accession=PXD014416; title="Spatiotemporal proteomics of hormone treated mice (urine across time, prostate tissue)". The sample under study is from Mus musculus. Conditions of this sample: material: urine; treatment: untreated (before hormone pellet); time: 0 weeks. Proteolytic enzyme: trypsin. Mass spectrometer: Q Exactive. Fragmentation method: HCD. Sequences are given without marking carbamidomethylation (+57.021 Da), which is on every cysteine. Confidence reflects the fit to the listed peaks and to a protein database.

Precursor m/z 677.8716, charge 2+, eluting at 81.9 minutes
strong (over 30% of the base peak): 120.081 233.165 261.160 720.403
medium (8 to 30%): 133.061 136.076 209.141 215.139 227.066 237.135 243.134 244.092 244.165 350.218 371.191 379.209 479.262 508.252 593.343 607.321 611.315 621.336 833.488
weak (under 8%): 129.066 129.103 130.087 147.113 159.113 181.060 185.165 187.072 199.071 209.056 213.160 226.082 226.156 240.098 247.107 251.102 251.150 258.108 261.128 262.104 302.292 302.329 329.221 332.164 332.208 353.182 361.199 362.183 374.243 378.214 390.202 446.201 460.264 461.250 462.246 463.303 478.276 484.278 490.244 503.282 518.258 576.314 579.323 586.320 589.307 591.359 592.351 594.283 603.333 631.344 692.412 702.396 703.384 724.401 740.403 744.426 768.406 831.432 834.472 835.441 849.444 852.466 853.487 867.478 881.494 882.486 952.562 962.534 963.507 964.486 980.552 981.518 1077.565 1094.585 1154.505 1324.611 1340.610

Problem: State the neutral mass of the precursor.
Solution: A neutral mass of 1353.729 Da follows from (m/z − 1.00728) × 2.

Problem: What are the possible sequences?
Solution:
1. LFLEQIHVLEN	0.99

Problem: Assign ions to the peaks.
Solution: a2 233.165, Imm-F 120.081, b2 261.160, y10++ 621.336, y1 133.061, int HV 237.135, y2-H2O 244.092, y5 611.315, int EQIH 508.252, int IHV 350.218, int LEQ 371.191, int LE 243.134, int HV-CO 209.141, int HVLE 479.262, int QIH 379.209, int LE-CO 215.139, int EQ 258.108, int IH 251.150, y9 1094.585, b7 881.494, y8 981.518, int LEQI 484.278, b8-H2O 962.534, y8-H2O 963.507, b8 980.552, int QIHV 478.276, b5 631.344, b3 374.243, y8-NH3 964.486, y6 724.401, y2 262.104, int FLEQ 518.258, int EQ-H2O 240.098, b6 744.426, y7-NH3 835.441, y7 852.466, int IHVL 463.303, int VL 213.160, int LEQ-H2O 353.182, y9-NH3 1077.565, int FLE 390.202, b10-NH3++ 603.333, a8 952.562, y5-NH3 594.283, int VL-CO 185.165, b4 503.282

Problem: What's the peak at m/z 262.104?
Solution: m/z 262.104, ion y2, the last 2 residues (EN), charge 1+.

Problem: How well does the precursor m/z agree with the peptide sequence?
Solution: Using the theoretical m/z of 677.8719, one obtains an error of -0.4 ppm.

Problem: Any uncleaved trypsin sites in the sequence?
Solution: None.

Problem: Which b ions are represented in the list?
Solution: b2, b3, b4, b5, b6, b7 and b8.